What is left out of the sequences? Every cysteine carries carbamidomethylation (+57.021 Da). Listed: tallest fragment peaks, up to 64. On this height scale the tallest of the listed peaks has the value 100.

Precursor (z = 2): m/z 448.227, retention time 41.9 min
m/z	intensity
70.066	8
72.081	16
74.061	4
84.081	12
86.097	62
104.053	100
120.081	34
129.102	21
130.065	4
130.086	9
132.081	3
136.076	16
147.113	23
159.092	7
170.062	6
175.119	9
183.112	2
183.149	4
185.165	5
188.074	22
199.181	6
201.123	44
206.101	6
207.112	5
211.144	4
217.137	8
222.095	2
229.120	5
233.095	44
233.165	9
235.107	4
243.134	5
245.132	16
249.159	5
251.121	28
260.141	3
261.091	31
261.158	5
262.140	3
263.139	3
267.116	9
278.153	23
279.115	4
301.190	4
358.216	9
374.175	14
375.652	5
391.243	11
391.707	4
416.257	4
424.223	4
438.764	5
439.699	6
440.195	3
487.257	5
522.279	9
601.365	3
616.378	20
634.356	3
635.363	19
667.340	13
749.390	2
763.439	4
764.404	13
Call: MELMIMK, probability 99%
Molecular formula: C38H70N8O10S3 | Calculated monoisotopic mass: 894.4377 Da | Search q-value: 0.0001 | Protein match: coproporphyrinogen oxidase (PSYICH_LOCUS5007, A0A9P0CPK1) | Protein positions: 70-76 | Taxon: Psylliodes chrysocephalus | Residues the ladder does not order: M4-I5
Explained peaks: {"84.081": "imm. K-17", "86.097": "imm. L/I", "104.053": "imm. M", "129.102": "y1-18", "130.086": "y1-17", "147.113": "y1", "217.137": "internal LM-28", "233.095": "a2", "243.134": "internal EL", "245.132": "internal LM", "260.141": "y2-18", "261.091": "b2", "278.153": "y2", "358.216": "internal LMI", "374.175": "b3", "487.257": "internal ELMI", "522.279": "y4", "635.363": "y5", "764.404": "y6"}

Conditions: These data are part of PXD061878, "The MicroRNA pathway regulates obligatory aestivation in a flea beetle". Sampled organism(s): Psylliodes chrysocephalus. Conditions of this sample: material: whole body, adult females (pool of 4). Digest: trypsin. Instrument: Q Exactive (fragmentation by HCD).